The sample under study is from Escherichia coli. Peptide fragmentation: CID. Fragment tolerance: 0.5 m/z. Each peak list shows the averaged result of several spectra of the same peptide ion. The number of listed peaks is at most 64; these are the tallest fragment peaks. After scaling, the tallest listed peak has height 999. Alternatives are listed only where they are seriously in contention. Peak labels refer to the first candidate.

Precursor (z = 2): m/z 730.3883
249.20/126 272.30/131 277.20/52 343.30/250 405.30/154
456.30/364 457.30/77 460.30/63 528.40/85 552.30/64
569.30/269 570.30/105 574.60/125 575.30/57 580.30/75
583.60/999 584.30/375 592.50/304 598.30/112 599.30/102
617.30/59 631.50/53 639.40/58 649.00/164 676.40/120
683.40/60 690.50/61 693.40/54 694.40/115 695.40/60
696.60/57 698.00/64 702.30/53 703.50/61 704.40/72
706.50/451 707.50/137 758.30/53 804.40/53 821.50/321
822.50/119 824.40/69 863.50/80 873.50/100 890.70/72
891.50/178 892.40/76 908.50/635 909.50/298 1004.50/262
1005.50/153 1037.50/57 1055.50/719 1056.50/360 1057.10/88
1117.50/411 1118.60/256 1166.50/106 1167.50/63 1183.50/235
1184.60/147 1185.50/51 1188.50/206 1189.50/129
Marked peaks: 272.30 y2; 343.30 y3; 456.30 y4; 569.30 y5; 706.50 y6; 821.50 y7; 908.50 y8; 1055.50 y9; 528.40 y9++; 1183.50 y10; 592.50 y10++; 649.00 y11++; 277.20 b2; 405.30 b3; 552.30 b4; 639.40 b5; 891.50 b7; 1004.50 b8; 1117.50 b9; 1188.50 b10; 804.40 y7-NH3; 1037.50 y9-H2O; 873.50 b7-H2O; 249.20 a2; 457.30 y4 iso1; 570.30 y5 iso1; 707.50 y6 iso1; 822.50 y7 iso1; 892.40 b7 iso1; 909.50 y8 iso1; 1005.50 b8 iso1; 1056.50 y9 iso1; 1118.60 b9 iso1; 1184.60 y10 iso1; 1189.50 b10 iso1
Call: YIQFSDHIIAPR
Est. probability: 0.99
Mods: none
Formula: C68H102N18O18
Monoisotopic mass: 1458.7619 Da
Cleavages seen: 10 of 11
Order taken from the database: P11-R12